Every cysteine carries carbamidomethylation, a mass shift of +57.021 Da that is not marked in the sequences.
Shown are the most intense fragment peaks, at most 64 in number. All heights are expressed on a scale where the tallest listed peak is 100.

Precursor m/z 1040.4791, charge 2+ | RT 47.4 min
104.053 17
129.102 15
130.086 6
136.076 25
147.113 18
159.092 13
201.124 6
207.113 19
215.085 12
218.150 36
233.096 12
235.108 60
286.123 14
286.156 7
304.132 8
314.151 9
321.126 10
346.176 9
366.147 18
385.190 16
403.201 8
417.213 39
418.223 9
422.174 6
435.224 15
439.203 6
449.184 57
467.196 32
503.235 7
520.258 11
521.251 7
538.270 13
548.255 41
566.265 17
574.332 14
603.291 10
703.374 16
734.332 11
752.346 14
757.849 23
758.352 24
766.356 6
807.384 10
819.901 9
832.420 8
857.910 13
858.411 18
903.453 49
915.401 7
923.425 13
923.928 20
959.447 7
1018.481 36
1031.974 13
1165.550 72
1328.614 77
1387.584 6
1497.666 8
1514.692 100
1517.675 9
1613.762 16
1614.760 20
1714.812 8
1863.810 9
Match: YAMTVWYFDAEERAEAK, 0.99
PTMs: none
Explained intensity: 84%
Backbone bonds with an ion: 13 of 16
Measured neutral mass: 2078.944 Da
Annotated peaks:
104.053 17 imm M
129.102 15 y1-H2O
130.086 6 y1-NH3
136.076 25 imm Y
147.113 18 y1
159.092 13 imm W
201.124 6 y2-NH3
207.113 19 a2
215.085 12 MT-H2O internal
218.150 36 y2
233.096 12 MT internal
235.108 60 b2
286.123 14 AMT-H2O internal
286.156 7 VW internal
304.132 8 AMT internal
314.151 9 unassigned
321.126 10 unassigned
346.176 9 unassigned
366.147 18 b3
385.190 16 unassigned
403.201 8 AMTV internal
417.213 39 unassigned
418.223 9 unassigned
422.174 6 unassigned
435.224 15 unassigned
439.203 6 a4
449.184 57 b4-H2O
467.196 32 b4
503.235 7 unassigned
520.258 11 unassigned
521.251 7 unassigned
538.270 13 a5
548.255 41 b5-H2O
566.265 17 b5
574.332 14 y5
603.291 10 unassigned
703.374 16 y6
734.332 11 b6-H2O
752.346 14 b6
757.849 23 y12++
758.352 24 y12++ isotope
766.356 6 unassigned
807.384 10 y13++
819.901 9 unassigned
832.420 8 y7
857.910 13 y14++
858.411 18 y14++ isotope
903.453 49 y8
915.401 7 b7
923.425 13 y15++
923.928 20 y15++ isotope
959.447 7 unassigned
1018.481 36 y9
1031.974 13 parent-NH3++
1165.550 72 y10
1328.614 77 y11
1387.584 6 unassigned
1497.666 8 y12-NH3
1514.692 100 y12
1517.675 9 unassigned
1613.762 16 y13
1614.760 20 y13 isotope
1714.812 8 y14
1863.810 9 unassigned

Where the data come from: Organism(s): Homo sapiens. The sample: strain: HEK293T; medium: DMEM with 10% fetal calf serum and 2 mM glutamine; method: Q Exactive, HCD, label-free. The peptides result from digestion with trypsin. The fragmentation method was HCD.